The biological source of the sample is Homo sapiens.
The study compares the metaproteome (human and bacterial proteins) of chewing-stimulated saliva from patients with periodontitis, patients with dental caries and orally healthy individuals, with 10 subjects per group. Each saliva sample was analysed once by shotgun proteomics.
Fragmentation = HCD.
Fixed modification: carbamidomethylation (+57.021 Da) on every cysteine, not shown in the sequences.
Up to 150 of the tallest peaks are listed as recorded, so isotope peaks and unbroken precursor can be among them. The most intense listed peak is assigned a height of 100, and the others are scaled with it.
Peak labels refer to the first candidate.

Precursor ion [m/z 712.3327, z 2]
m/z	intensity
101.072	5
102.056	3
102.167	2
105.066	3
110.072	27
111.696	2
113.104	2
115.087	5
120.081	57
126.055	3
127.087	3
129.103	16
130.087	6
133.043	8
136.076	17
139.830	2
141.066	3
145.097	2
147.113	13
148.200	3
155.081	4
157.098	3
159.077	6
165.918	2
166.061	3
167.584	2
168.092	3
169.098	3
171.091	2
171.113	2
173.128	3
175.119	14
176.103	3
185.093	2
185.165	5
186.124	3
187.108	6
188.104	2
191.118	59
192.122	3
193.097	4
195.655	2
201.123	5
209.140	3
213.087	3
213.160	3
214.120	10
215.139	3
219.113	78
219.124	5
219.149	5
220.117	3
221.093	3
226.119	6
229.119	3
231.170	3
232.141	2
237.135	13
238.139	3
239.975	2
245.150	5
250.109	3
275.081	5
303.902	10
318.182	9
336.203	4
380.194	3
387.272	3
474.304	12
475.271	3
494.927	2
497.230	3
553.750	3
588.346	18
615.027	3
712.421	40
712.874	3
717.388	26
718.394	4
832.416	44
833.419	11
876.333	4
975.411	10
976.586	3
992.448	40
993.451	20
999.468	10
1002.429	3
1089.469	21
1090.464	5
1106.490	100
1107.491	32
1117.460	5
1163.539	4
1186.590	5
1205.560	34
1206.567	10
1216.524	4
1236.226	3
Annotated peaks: 231.170 -> y2, 387.272 -> y3, 474.304 -> y4, 588.346 -> y5, 717.388 -> y6, 832.416 -> y7, 992.448 -> y8, 1106.490 -> y9, 553.750 -> y9²⁺, 1205.560 -> y10, 219.113 -> b2, 318.182 -> b3, 213.160 -> y2-H2O, 1089.469 -> y9-NH3, 191.118 -> a2, 186.124 -> internal VN-CO, 214.120 -> internal VN, 275.081 -> internal NC, 102.056 -> imm. E, 120.081 -> imm. F, 133.043 -> imm. C(cam), 192.122 -> a2+i, 220.117 -> b2+i, 718.394 -> y6+i, 833.419 -> y7+i, 993.451 -> y8+i, 1090.464 -> y9-NH3+i, 1107.491 -> y9+i, 1206.567 -> y10+i
Leading candidate: AFVNCDENSRLV
Confidence: 0.90
Other candidates: none in contention
Elemental formula: C59H94N18O21S
Calculated monoisotopic mass: 1422.6562 Da
Precursor mass error: -3.7 ppm
From protein: Polymeric immunoglobulin receptor (PIGR, P01833)
Location: 516-527
Taxon: Homo sapiens
Observed mass: 1422.651 Da
Order taken from the database: A1-F2, L11-V12